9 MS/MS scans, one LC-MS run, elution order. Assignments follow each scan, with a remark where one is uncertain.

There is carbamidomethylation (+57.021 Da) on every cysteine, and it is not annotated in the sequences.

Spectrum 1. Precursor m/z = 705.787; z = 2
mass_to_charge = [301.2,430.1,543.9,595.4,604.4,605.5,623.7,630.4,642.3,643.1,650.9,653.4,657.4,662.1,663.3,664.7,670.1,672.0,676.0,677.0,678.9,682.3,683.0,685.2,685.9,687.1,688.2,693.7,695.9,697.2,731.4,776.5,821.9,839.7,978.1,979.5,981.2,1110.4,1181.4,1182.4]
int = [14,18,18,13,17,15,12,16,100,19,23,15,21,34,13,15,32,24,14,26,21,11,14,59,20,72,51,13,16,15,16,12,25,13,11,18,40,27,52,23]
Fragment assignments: 731.4 [y5], 981.2 [y7 +SY], 1110.4 [y8 +E], 1181.4 [y9 +A], 301.2 [b3 +TQA], 430.1 [b4 +E], 662.1 [b6-H2O], 663.3 [b6-H2O iso1], 1182.4 [y9 iso1]
Shortlist:
1. TQAESYCYTCK, 90%
Modified residues: only the fixed ones
Elemental formula: C58H87N15O22S2
Theoretical neutral mass: 1409.5592 Da
Bond coverage: 4 of 10
Observed mass: 1409.559 Da
Stretches of unproven order: T1-Q2, S5-Y6, C7-K11

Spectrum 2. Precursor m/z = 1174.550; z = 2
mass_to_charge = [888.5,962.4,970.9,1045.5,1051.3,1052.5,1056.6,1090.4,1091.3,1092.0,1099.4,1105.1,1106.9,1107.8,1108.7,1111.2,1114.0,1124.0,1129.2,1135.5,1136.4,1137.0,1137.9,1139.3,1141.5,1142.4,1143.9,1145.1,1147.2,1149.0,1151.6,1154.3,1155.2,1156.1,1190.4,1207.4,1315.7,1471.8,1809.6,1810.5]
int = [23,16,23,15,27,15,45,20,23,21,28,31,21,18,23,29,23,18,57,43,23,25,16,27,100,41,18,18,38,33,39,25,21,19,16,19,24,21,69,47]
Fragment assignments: 1051.3 [y10], 1207.4 [y12 +GV], 1809.6 [y18], 970.9 [y19^2 +M], 1090.4 [y22^2 +PAA], 1139.3 [y23^2 +P], 1141.5 [b12], 1190.4 [y12-NH3], 1052.5 [y10 iso1], 1142.4 [b12 iso1], 1810.5 [y18 iso1]
Shortlist:
1. APPAAMPSTSTEGVTGTSTEAQEK, 90%
Modified residues: none
Elemental formula: C96H158N26O40S
Theoretical neutral mass: 2347.0849 Da
Bond coverage: 6 of 23
Observed mass: 2347.085 Da
Stretches of unproven order: P3-A5, P7-E12, G13-V14, T15-K24

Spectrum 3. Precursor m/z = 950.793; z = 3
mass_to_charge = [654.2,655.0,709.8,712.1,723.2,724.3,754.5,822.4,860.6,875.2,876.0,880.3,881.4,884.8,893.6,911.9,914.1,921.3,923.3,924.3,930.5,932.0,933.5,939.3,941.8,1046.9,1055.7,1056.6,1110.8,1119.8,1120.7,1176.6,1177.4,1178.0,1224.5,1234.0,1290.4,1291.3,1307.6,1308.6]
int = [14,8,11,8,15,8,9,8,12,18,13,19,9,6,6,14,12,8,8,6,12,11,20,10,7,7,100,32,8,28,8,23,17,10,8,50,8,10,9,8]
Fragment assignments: 880.3 [y8], 1307.6 [y12], 754.5 [y14^2 +AE], 933.5 [y17^2 +QVM], 1055.7 [y19^2 +PM[Oxidation]], 1119.8 [y20^2 +Q], 1176.6 [y21^2 +N], 1234.0 [y22^2 +N], 1290.4 [y23^2 +L], 921.3 [b17^2], 1110.8 [y20-H2O^2], 723.2 [b7-H2O], 860.6 [y23^3 or y16-H2O^2], 724.3 [b7-H2O iso1], 881.4 [y8 iso1], 1308.6 [y12 iso1]
Shortlist:
1. EAALNNQPM[Oxidation]QVMAEPSNEPAPALFHK, 50%
2. EAALNNQPMQVM[Oxidation]AEPSNEPAPALFHK, 35%
Observed mass: 2849.357 Da

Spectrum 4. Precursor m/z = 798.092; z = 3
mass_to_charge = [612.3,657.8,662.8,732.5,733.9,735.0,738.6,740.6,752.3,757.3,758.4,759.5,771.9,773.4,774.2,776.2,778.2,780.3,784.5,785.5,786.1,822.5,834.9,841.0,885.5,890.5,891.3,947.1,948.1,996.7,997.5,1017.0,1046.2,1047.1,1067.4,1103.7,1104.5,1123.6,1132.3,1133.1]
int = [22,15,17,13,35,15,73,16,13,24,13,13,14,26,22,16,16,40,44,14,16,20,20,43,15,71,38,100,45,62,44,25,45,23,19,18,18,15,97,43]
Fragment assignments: 657.8 [y10^2], 757.3 [y13^2 +GAA], 890.5 [y16^2 +PLG], 947.1 [y17^2 +L], 1132.3 [y20^2 +RLT], 885.5 [b17^2]
Shortlist:
1. ERLTLPLGGAAAVDEYLEYRR, 90%
2. KGDVVIVLTGWRPGSGFTNTMR selected as M+1, 5%
Modified residues: none
Elemental formula: C106H170N30O33
Theoretical neutral mass: 2391.2547 Da
Bond coverage: 6 of 20
Observed mass: 2391.254 Da
Stretches of unproven order: R2-T4, P6-G8, G9-A11, A12-L17, E18-R21

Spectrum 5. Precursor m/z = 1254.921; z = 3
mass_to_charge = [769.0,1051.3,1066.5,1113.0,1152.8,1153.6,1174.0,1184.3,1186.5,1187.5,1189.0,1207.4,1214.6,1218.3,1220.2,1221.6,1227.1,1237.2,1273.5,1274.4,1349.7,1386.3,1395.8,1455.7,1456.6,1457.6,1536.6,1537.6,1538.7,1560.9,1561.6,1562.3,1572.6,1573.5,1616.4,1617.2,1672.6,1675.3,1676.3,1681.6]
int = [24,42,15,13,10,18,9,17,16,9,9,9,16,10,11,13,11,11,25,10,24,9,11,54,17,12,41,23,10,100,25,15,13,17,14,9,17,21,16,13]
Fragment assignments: 1186.5 [y11], 1273.5 [y12 +S], 1572.6 [y15 +DAL], 1051.3 [y20^2], 1455.7 [y28^2], 1560.9 [y30^2 +PL], 1675.3 [y32^2 +TQ], 1174.0 [y34^3 +GI], 1153.6 [b22^2], 1189.0 [b23^2 +A], 1681.6 [b32^2], 1349.7 [y26^2 or a13], 1187.5 [y11 iso1], 1274.4 [y12 iso1]
Shortlist:
1. NEGITQPLPDSPKPMGTDQAIDALSSDFTCSSPTGK, 90%
Modified residues: only the fixed ones
Elemental formula: C158H252N42O60S2
Theoretical neutral mass: 3761.7400 Da
Bond coverage: 11 of 35
Observed mass: 3761.741 Da
Stretches of unproven order: N1-E2, G3-I4, T5-Q6, P7-L8, P9-G16, T17-I21, S26-S32, P33-K36

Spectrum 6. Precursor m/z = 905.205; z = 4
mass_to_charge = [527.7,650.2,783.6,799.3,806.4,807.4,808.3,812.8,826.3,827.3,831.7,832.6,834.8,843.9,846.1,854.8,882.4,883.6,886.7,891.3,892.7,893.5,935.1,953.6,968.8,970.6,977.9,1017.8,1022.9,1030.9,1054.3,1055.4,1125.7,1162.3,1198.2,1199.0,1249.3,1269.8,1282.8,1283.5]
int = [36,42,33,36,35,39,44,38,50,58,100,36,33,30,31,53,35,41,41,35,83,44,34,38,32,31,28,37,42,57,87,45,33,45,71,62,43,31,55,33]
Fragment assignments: 1054.3 [y9], 1125.7 [y10 +A], 826.3 [y16^2], 891.3 [y17^2 +M], 970.6 [y19^2 +SA], 799.3 [b7], 1162.3 [b21^2], 1282.8 [b24^2 +LGA], 1055.4 [y9 iso1]
Shortlist:
1. ISNLKENTLYQFQVSAMNIAGLGAPSTVSECFK, 90%
Modified residues: only the fixed ones
Elemental formula: C159H253N41O51S2
Theoretical neutral mass: 3616.7906 Da
Bond coverage: 7 of 32
Observed mass: 3616.791 Da
Stretches of unproven order: I1-N7, T8-V14, S15-A16, N18-G21, L22-G23, P25-K33

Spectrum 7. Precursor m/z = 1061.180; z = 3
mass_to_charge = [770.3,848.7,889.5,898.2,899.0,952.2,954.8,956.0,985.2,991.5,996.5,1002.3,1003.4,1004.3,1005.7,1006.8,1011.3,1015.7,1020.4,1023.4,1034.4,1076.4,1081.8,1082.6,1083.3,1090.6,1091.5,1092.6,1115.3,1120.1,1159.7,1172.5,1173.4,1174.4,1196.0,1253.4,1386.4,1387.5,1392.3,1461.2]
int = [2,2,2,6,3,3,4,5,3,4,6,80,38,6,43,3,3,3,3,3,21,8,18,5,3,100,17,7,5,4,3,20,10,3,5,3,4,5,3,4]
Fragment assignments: 1002.3 [y9], 1115.3 [y10 +I], 1172.5 [y11 +G], 1386.4 [y13 +DV], 848.7 [b15^2], 956.0 [b17^2 +VD], 1005.7 [b18^2 +V], 1034.4 [b19^2 +G], 1090.6 [b20^2 +I], 1461.2 [b27^2], 1081.8 [b20-H2O^2 or b20-NH3^2], 1003.4 [y9 iso1], 1173.4 [y11 iso1]
Shortlist:
1. TPIPWLSSGEHVDYNVDVGIPLDGETEEL, 90%
Modified residues: none
Elemental formula: C142H213N33O50
Theoretical neutral mass: 3180.5139 Da
Bond coverage: 7 of 28
Observed mass: 3180.518 Da
Stretches of unproven order: T1-N15, P21-E27, E28-L29

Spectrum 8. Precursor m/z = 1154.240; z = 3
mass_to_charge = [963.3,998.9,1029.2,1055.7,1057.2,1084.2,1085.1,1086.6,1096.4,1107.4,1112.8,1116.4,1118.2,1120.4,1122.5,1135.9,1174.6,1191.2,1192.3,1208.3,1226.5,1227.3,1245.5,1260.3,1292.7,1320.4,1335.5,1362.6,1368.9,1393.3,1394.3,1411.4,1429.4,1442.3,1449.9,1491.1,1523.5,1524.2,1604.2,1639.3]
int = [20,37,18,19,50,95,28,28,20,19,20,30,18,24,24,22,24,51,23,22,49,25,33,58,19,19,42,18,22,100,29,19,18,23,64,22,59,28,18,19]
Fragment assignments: 963.3 [y16^2], 998.9 [y17^2 +A], 1055.7 [y18^2 +L], 1084.2 [y19^2 +G], 1191.2 [y21^2 +TL], 1226.5 [y22^2 +A], 1335.5 [y24^2 +SM], 1393.3 [y25^2 +D], 1449.9 [y26^2 +L], 1523.5 [y27^2 +F], 1639.3 [y29^2 +AC]
Shortlist:
1. LAACFLDSMATLGLAAYGYGIRYEFGIFNQK, 90%
Modified residues: only the fixed ones
Elemental formula: C160H238N38O44S2
Theoretical neutral mass: 3459.6996 Da
Bond coverage: 11 of 30
Observed mass: 3459.698 Da
Stretches of unproven order: L1-A2, A3-C4, S8-M9, T11-L12, A16-K31

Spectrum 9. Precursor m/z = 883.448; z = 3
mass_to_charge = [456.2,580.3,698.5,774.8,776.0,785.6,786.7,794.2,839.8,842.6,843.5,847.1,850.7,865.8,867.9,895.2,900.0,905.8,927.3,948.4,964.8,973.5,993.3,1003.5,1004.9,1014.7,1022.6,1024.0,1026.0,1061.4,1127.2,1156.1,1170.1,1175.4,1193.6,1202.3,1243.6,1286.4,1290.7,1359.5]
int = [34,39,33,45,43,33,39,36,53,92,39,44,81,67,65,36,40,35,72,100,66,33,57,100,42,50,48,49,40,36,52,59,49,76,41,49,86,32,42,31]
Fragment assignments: 948.4 [y9], 1061.4 [y10 +I], 1022.6 [y20^2], 1290.7 [b12], 1024.0 [b20^2]
Shortlist:
1. DNDFLGLSADELIAIISSDGLNVEK, 60%
Observed mass: 2647.322 Da

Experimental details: The digest was prepared with trypsin. Fragmentation = CID. Fragments were measured at unit resolution, so match them within 0.5 m/z.